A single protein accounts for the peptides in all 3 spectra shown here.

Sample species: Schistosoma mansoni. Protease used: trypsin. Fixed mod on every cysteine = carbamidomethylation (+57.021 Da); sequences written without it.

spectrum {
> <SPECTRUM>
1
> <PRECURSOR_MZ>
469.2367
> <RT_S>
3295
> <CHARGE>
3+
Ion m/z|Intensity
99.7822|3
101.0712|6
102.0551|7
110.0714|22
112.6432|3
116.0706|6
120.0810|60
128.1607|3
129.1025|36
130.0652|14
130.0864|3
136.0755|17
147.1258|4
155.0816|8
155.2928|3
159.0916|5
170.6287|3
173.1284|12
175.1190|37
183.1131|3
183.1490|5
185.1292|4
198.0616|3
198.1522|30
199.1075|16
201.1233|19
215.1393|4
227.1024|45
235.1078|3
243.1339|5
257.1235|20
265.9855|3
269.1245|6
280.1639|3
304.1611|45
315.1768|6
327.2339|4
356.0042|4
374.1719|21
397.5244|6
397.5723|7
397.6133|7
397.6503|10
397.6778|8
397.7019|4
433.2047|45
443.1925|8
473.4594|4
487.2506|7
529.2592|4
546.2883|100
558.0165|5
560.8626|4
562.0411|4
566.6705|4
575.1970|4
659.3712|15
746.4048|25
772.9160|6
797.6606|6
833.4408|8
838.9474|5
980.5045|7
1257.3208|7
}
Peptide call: AGAPEFSSILEER
Reliability: high, 99%
Also possible: none found
Ions assigned:
- a2, 101.0712
- imm(E), 102.0551
- imm(F), 120.0810
- internal SI-CO, 173.1284
- y1, 175.1190
- internal SI-H2O, 183.1131
- internal PE-CO, 199.1075
- internal SI, 201.1233
- internal LE-CO, 215.1393
- internal PE, 227.1024
- internal FS, 235.1078
- internal LE, 243.1339
- y2, 304.1611
- internal PEF, 374.1719
- y3, 433.2047
- y4-NH3, 529.2592
- y4, 546.2883
- y5, 659.3712
- y6, 746.4048
- y7, 833.4408
- y8, 980.5045

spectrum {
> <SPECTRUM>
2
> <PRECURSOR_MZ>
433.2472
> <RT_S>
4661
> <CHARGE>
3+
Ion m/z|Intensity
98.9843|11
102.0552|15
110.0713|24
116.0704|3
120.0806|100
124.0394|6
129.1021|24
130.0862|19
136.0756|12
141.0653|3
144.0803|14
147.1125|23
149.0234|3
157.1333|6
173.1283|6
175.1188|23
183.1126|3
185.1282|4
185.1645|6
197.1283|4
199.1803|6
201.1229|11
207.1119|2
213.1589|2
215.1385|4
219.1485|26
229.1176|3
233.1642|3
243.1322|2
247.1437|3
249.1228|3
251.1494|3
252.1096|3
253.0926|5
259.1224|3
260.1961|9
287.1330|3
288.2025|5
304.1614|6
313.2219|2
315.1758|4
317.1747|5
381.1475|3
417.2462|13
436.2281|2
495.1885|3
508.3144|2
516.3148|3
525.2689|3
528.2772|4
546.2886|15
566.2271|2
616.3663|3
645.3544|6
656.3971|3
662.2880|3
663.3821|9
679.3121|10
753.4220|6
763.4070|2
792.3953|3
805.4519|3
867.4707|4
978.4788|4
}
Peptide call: FVLANHQDLLK
Reliability: high, 99%
Also possible: none found
Ions assigned:
- imm(H), 110.0713
- imm(F), 120.0806
- y1-H2O, 129.1021
- y1-NH3, 130.0862
- y1, 147.1125
- internal LA-CO, 157.1333
- internal LA, 185.1282
- internal VL-CO, 185.1645
- internal DL-CO, 201.1229
- internal VL, 213.1589
- a2, 219.1485
- internal DL, 229.1176
- b2, 247.1437
- internal NH, 252.1096
- y2, 260.1961
- internal LANH, 436.2281
- b5-NH3, 528.2772
- y5, 616.3663
- y6, 753.4220
- y7, 867.4707

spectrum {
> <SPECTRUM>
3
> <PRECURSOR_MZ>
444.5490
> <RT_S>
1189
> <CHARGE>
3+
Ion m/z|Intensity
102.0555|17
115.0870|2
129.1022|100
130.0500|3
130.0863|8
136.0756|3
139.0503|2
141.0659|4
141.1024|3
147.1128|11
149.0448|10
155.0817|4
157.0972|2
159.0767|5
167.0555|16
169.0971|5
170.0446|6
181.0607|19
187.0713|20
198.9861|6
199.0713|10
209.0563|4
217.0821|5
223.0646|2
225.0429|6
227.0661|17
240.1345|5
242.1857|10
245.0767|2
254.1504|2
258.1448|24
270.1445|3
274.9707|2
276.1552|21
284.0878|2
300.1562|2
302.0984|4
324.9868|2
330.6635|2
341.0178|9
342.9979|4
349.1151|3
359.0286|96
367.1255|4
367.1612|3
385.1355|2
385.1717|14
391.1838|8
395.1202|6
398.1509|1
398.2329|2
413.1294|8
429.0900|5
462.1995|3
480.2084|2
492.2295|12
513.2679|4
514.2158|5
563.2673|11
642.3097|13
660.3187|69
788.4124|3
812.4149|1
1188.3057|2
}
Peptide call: EDGELKPATDEK
Reliability: high, 99%
Also possible: none found
Ions assigned:
- a1, 102.0555
- y1-H2O, 129.1022
- y1-NH3, 130.0863
- y1, 147.1128
- a2, 217.0821
- b2-H2O, 227.0661
- b2, 245.0767
- y2-H2O, 258.1448
- internal PAT, 270.1445
- y2, 276.1552
- b3-H2O, 284.0878
- internal GEL, 300.1562
- b3, 302.0984
- y6^2+, 330.6635
- internal PATD, 385.1717
- y3, 391.1838
- b4-H2O, 413.1294
- y4, 492.2295
- internal PATDE, 514.2158
- y5, 563.2673
- y6-H2O, 642.3097
- y6, 660.3187
- y7, 788.4124

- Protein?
  ATP synthase subunit alpha (G4VLJ0).

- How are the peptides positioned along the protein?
  AGAPEFSSILEER (38-50), FVLANHQDLLK (506-516), EDGELKPATDEK (520-531).

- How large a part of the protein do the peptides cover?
  Of the 547 residues in the protein, the peptides cover 36, or 7%.